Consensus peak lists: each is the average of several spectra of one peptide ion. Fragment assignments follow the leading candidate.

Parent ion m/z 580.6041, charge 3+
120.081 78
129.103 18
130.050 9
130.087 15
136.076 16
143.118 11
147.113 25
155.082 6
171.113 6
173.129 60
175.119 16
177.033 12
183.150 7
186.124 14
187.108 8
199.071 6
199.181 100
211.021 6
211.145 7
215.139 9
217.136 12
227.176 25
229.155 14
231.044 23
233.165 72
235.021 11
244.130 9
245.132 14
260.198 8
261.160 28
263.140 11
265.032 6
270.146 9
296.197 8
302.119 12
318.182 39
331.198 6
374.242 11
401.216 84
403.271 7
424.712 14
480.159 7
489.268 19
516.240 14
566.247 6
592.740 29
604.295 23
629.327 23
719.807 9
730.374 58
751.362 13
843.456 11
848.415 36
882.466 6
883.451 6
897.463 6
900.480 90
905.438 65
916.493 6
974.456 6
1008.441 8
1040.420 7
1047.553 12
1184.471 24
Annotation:
147.113,y1 +K
260.198,y2 +I
374.242,y3 +N
489.268,y4 +D
604.295,y5 +D
751.362,y6 +F
848.415,y7 +P
424.712,y7^2
905.438,y8 +G
227.176,b2 +LL
129.103,y1-H2O
130.087,y1-NH3
296.197,b3-H2O
199.181,a2
120.081,immonium F
Ranking:
1. LLSLC(+305.07)GPFDDNIK: 99%
PTMs: glutathionylation on C5; Molecular formula: C74H118N18O26S2; Calculated mass: 1738.7906 Da; Share of listed intensity explained: 34%; Cleavages seen: 9 of 12; Protein match: PhoH-like protein (ybeZ, P0A9K3); Protein's organism: Escherichia coli; Order taken from the database: S3-C5

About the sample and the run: The material is from Escherichia coli. Frag. method: HCD.